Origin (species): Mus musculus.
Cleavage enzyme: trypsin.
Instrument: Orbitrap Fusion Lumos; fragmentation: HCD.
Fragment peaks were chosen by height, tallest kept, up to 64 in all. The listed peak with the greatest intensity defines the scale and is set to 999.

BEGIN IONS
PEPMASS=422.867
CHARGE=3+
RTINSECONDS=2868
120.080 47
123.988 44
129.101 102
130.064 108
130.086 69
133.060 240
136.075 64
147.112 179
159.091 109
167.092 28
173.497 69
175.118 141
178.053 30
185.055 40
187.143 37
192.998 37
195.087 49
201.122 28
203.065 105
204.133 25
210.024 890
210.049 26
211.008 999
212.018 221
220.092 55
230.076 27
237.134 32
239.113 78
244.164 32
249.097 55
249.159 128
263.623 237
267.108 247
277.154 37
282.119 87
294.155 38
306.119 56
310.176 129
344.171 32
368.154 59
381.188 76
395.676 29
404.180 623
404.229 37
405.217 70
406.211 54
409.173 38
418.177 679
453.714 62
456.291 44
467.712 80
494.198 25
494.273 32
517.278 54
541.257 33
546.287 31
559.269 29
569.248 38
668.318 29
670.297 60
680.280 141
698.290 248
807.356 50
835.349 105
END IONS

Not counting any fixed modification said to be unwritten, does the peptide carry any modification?
None.

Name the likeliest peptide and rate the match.
* HETWSGHVISN - confident, 99%

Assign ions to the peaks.
133.060 -> y1; 220.092 -> y2; 267.108 -> b2; 368.154 -> b3; 698.290 -> b6; 835.349 -> b7; 418.177 -> b7^2; 467.712 -> b8^2; 203.065 -> y2-17; 249.097 -> b2-18; 680.280 -> b6-18; 409.173 -> b7-18^2; 239.113 -> a2; 670.297 -> a6; 807.356 -> a7; 282.119 -> SGH internal; 294.155 -> GHV internal; 381.188 -> SGHV internal; 159.091 -> Imm-W

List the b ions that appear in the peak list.
b2, b3, b6, b7 and b8.

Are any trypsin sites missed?
No missed cleavages.

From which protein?
Calcium-regulated heat stable protein 1 (Carhsp1, Q9CR86), residues 138 to 148.